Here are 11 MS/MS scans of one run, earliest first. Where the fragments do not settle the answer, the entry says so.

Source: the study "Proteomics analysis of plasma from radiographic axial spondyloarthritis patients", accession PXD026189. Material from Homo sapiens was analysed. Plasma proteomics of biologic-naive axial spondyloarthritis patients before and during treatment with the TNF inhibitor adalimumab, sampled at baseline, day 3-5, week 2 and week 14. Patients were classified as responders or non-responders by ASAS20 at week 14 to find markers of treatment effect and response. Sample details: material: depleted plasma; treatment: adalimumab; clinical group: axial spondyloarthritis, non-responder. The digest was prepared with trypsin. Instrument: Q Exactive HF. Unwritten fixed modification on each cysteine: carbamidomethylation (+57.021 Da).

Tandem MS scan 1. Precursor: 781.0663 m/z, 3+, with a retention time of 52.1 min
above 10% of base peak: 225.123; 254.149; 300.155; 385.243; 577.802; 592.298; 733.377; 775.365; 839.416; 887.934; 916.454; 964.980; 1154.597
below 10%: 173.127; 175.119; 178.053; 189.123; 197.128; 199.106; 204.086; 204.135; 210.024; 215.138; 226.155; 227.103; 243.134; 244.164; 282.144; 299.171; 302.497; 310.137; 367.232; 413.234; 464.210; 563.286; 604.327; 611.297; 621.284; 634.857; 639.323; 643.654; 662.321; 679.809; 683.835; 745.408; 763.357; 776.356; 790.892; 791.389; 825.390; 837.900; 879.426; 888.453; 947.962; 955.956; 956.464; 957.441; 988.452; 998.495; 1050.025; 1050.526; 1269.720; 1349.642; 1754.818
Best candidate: Q[Deamidated]LGLPGPPDVPDHAAYHPFRR (99%)
Matched peaks: y1 at 175.119, int. VP at 197.128, a2 at 215.138, b2-H2O at 225.123, b2 at 243.134, b3-H2O at 282.144, b3 at 300.155, int. PGPPDV at 563.286, y9²⁺ at 577.802, int. PPDVPD at 621.284, y11²⁺ at 683.835, y12²⁺ at 733.377, y13²⁺ at 790.892, y13²⁺ M+1 at 791.389, y14²⁺ at 839.416, y15-NH3²⁺ at 879.426, y15²⁺ at 887.934, y16²⁺ at 916.454, y17-NH3²⁺ at 956.464, y17²⁺ at 964.980, y19²⁺ at 1050.025, y9 at 1154.597, y11-NH3 at 1349.642

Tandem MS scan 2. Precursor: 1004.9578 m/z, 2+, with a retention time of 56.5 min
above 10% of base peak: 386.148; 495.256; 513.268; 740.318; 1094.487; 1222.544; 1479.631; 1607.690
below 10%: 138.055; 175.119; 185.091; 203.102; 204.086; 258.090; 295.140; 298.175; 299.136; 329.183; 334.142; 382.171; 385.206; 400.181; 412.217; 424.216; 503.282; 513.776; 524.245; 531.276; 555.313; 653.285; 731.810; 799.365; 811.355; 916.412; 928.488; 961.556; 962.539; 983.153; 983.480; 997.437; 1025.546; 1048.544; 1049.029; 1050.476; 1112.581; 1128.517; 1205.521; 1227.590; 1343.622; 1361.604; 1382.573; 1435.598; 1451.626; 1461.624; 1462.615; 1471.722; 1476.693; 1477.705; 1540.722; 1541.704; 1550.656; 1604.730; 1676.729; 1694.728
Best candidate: unidentified

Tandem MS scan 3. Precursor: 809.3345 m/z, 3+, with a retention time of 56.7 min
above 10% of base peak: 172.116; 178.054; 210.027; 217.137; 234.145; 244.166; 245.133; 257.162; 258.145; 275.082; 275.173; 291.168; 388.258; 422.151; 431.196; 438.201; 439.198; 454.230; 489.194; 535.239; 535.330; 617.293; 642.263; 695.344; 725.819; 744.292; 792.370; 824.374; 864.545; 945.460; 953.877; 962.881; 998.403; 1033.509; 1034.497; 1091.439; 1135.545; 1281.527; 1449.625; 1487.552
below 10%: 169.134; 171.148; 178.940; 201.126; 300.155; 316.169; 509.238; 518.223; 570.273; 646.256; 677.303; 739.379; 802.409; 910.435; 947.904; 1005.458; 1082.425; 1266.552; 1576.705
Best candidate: MLADAPPQDPSCCSGALYYGSK, carrying a potassium ion in place of a proton (+37.956 Da) at an undetermined site (40%)
Matched peaks: a2 at 217.137, y2 at 234.145, b2 at 245.133, y3 at 291.168, int. LAD at 300.155, b3 at 316.169, b4 at 431.196, y4 at 454.230, y5 at 617.293, y9 at 945.460, y17-H2O²⁺ at 953.877, y17²⁺ at 962.881, y18²⁺ at 998.403, y20-H2O²⁺ at 1082.425, y20²⁺ at 1091.439, y13 at 1449.625

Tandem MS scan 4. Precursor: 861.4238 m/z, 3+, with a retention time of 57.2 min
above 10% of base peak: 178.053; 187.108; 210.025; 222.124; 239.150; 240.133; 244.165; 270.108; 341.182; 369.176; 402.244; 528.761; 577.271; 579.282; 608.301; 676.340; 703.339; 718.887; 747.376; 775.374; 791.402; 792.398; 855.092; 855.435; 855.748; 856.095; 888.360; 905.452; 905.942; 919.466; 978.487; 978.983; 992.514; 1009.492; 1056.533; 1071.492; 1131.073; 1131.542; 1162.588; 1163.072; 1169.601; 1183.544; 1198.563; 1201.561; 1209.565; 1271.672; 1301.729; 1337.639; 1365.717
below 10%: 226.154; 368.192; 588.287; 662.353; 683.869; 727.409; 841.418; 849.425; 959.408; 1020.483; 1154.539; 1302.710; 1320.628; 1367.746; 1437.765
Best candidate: Q[Deamidated]KPDGVFQ[Deamidated]EDAPVIHQEM[Oxidation]IGGLR (70%); alternatively QKPDGVFQ[Deamidated]EDAPVIHQEM[Oxidation]IGGLR via the M+1 peak (25%)
Matched peaks, assuming the first: b2-H2O at 240.133, int. PDG at 270.108, int. KPD at 341.182, int. PDGV at 369.176, y4 at 402.244, y9²⁺ at 528.761, b6-H2O at 608.301, y6 at 662.353, y13²⁺ at 718.887, y7-CH4SO at 727.409, y7 at 791.402, precursor-H2O³⁺ at 855.435, precursor-NH3³⁺ at 855.748, y16²⁺ at 905.452, y8 at 919.466, y17²⁺ at 978.983, y9 at 1056.533, y21-NH3²⁺ at 1154.539, y21²⁺ at 1163.072, y10 at 1169.601, y12-CH4SO at 1301.729, y12 at 1365.717

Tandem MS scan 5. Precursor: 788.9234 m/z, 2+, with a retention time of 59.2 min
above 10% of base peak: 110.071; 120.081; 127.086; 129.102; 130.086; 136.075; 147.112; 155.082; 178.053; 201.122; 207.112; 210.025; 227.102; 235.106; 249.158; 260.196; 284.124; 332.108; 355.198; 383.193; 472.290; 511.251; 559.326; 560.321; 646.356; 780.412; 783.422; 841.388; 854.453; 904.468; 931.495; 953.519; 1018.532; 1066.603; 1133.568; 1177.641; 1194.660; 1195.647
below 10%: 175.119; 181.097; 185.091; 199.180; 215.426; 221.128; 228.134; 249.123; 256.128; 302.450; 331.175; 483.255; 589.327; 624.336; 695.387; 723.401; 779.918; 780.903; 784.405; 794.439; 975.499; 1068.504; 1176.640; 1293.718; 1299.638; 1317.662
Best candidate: GPEVQLVAHSPW[Oxidation]LK (70%); alternatively GPEVQLVAHSP[Oxidation]WLK (5%)
Matched peaks, assuming the first: immonium H at 110.071, a2 at 127.086, y1-H2O at 129.102, y1-NH3 at 130.086, y1 at 147.112, b2 at 155.082, int. SP at 185.091, int. PE at 227.102, int. VQ at 228.134, a3 at 256.128, y2 at 260.196, b3 at 284.124, a4 at 355.198, b4 at 383.193, a5 at 483.255, b5 at 511.251, y4 at 559.326, y10-NH3²⁺ at 589.327, b6 at 624.336, y5 at 646.356, b7 at 723.401, precursor-H2O²⁺ at 779.918, precursor-NH3²⁺ at 780.412, y6 at 783.422, b8 at 794.439, y7 at 854.453, b9 at 931.495, y8 at 953.519, b10 at 1018.532, y9 at 1066.603, y10-H2O at 1176.640, y10-NH3 at 1177.641, y10 at 1194.660, y11 at 1293.718, b12-H2O at 1299.638, b12 at 1317.662

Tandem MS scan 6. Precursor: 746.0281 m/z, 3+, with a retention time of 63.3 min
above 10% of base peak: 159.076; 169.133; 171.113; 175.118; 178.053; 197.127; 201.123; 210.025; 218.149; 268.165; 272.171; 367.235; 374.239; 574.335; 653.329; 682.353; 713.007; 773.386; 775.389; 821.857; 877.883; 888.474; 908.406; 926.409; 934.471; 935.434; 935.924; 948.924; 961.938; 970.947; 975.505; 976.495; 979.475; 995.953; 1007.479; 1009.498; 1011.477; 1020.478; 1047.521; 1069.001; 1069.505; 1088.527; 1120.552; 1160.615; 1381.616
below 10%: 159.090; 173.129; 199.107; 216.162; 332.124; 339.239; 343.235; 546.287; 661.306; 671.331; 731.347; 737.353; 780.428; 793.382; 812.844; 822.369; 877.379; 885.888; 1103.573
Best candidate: VPVAVQGEDTVQSLTQGDGVAK, carrying a calcium ion in place of two protons (+37.947 Da) at an undetermined site (90%)
Matched peaks: a2 at 169.133, int. VA at 171.113, b2 at 197.127, y2-NH3 at 201.123, y2 at 218.149, int. PVA at 268.165, a4 at 339.239, b4 at 367.235, y4 at 374.239, y6 at 546.287, y21³⁺ at 713.007, y8 at 775.389, b8 at 780.428, y16²⁺ at 821.857, y17-NH3²⁺ at 877.379, y17²⁺ at 885.888, y9 at 888.474, y18-H2O²⁺ at 926.409, y18²⁺ at 935.434, y19-H2O²⁺ at 961.938, y19²⁺ at 970.947, y10 at 975.505, y20-H2O²⁺ at 1011.477, y20²⁺ at 1020.478, y21²⁺ at 1069.001, y21²⁺ M+1 at 1069.505, y11 at 1103.573

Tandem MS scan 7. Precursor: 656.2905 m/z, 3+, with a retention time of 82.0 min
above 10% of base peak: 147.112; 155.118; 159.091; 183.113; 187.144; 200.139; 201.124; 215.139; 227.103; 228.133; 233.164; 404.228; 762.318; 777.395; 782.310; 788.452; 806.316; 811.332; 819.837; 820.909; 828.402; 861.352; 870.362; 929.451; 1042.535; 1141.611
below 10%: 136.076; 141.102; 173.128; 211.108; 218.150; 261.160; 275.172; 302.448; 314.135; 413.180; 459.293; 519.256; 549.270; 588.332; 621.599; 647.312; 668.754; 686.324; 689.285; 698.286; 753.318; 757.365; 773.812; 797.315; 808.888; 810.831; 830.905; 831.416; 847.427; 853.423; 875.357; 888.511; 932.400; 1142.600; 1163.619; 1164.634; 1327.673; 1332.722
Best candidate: NLTDFAEQYSIQDWAK, carrying a potassium ion in place of a proton (+37.956 Da) at an undetermined site (90%)
Matched peaks: immonium Y at 136.076, y1 at 147.112, immonium W at 159.091, a2 at 200.139, y2-NH3 at 201.124, b2-NH3 at 211.108, y2 at 218.150, b2 at 228.133, y3 at 404.228, y4 at 519.256, y5 at 647.312, y12-H2O²⁺ at 753.318, y13-H2O²⁺ at 810.831, y13-NH3²⁺ at 811.332, y13²⁺ at 819.837, y7 at 847.427, y14-H2O²⁺ at 861.352, y14²⁺ at 870.362

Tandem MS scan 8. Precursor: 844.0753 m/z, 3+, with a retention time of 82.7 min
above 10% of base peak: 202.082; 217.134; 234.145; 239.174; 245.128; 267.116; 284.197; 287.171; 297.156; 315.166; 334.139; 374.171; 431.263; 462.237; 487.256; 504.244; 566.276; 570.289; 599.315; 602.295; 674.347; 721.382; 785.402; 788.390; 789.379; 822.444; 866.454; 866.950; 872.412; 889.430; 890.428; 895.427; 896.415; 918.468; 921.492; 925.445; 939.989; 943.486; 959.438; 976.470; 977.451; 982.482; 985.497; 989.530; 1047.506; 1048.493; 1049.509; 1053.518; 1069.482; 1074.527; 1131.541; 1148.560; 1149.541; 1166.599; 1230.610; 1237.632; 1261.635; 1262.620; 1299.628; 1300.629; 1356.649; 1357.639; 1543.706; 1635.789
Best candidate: NSLFFSAQPFEITASTN[Deamidated]NEGNLK (90%)
Matched peaks: b2 at 202.082, a3 at 287.171, b3-H2O at 297.156, b3 at 315.166, int. PFE at 374.171, y4 at 431.263, b4 at 462.237, int. PFEI at 487.256, y11-H2O²⁺ at 566.276, y6 at 674.347, y7 at 789.379, y8-H2O at 872.412, y8 at 890.428, b8 at 895.427, y9-H2O at 959.438, y9 at 977.451, y10 at 1048.493, y11-H2O at 1131.541, y11 at 1149.541, y12 at 1262.620, y15 at 1635.789

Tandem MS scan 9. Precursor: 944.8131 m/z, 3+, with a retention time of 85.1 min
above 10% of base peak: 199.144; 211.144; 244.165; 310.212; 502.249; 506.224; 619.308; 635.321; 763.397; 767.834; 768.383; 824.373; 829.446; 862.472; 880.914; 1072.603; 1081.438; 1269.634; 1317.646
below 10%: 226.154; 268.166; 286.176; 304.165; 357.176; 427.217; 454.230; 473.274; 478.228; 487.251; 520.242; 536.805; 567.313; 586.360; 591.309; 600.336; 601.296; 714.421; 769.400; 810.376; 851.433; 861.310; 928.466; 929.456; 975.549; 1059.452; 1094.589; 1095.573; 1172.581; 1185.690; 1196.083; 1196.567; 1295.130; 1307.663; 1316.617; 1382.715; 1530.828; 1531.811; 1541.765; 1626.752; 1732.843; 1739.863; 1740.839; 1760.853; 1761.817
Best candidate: VVSMDENFHPLNELIPLVYIQDPK + a sodium ion in place of a proton (+21.982 Da) (site open) (90%)
Matched peaks: b2 at 199.144, int. PL at 211.144, y2-H2O at 226.154, y2 at 244.165, b3-H2O at 268.166, b3 at 286.176, int. PLV at 310.212, int. IQD at 357.176, int. IQDP at 454.230, int. PLVY at 473.274, y4 at 487.251, int. YIQD at 520.242, y9²⁺ at 536.805, int. PLVYI at 586.360, y5 at 600.336, int. PLVYIQ at 714.421, y6 at 763.397, b13²⁺ at 767.834, b14²⁺ at 824.373, y7 at 862.472, b15²⁺ at 880.914, y8 at 975.549, b9 at 1059.452, y9 at 1072.603, y10 at 1185.690, b22²⁺ at 1295.130, y22²⁺ at 1317.646

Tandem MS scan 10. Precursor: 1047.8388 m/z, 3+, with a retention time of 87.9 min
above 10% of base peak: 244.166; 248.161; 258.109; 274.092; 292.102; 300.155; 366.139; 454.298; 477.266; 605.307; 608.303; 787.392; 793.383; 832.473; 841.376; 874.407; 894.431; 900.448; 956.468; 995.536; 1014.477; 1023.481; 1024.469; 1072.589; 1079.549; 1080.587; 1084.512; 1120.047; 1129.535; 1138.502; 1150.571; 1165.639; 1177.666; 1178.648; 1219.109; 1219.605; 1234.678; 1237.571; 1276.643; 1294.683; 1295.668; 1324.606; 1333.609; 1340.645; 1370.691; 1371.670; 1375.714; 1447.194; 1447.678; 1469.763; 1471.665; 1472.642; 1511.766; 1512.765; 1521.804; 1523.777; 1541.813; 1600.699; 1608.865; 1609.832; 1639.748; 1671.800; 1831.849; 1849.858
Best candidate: KDPEGLFLQDNIVAEFSVDETGQMSATAK via the M+1 peak (85%)
Matched peaks: int. EGL at 300.155, y5 at 477.266, y6 at 608.303, b7 at 787.392, y8 at 793.383, y9 at 894.431, b16-NH3²⁺ at 900.448, y10 at 1023.481, y11 at 1138.502, y12 at 1237.571, y13 at 1324.606, b12 at 1370.691, b13 at 1469.763, y14 at 1471.665, b14-NH3 at 1523.777, y15 at 1600.699

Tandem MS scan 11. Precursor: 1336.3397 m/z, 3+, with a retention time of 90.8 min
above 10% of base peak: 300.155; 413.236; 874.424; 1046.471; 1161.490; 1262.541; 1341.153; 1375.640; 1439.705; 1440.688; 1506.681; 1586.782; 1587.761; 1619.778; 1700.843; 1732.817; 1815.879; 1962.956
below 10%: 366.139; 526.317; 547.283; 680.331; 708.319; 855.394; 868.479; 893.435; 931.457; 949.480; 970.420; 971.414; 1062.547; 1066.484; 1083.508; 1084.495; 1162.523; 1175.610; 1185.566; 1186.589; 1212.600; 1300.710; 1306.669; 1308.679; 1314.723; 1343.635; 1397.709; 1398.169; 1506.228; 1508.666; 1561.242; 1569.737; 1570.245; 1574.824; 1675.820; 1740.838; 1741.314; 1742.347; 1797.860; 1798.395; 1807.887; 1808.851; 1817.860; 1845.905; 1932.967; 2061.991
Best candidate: GIEILNQ[Deamidated]VQ[Deamidated]ESLPELSNHASILIMLTDGDPTEGVTDR (25%); alternatively GIEILN[Deamidated]QVQ[Deamidated]ESLPELSNHASILIMLTDGDPTEGVTDR (20%); alternatively GIEILNQ[Deamidated]VQESLPELSN[Deamidated]HASILIMLTDGDPTEGVTDR (15%); alternatively GIEILN[Deamidated]QVQESLPELSN[Deamidated]HASILIMLTDGDPTEGVTDR (15%)
Matched peaks, assuming the first: b3 at 300.155, b4 at 413.236, b5 at 526.317, y5 at 547.283, b8 at 868.479, y8 at 874.424, y10 at 1046.471, y11 at 1161.490, y12 at 1262.541, b12-H2O at 1308.679, y25²⁺ at 1341.153, y13 at 1375.640, y26²⁺ at 1397.709, y14 at 1506.681, y29-H2O²⁺ at 1561.242, y29²⁺ at 1570.245, y15 at 1619.778, y31-NH3²⁺ at 1675.820, y16 at 1732.817, y32²⁺ at 1741.314, y33²⁺ at 1797.860, y17 at 1845.905, y18 at 1932.967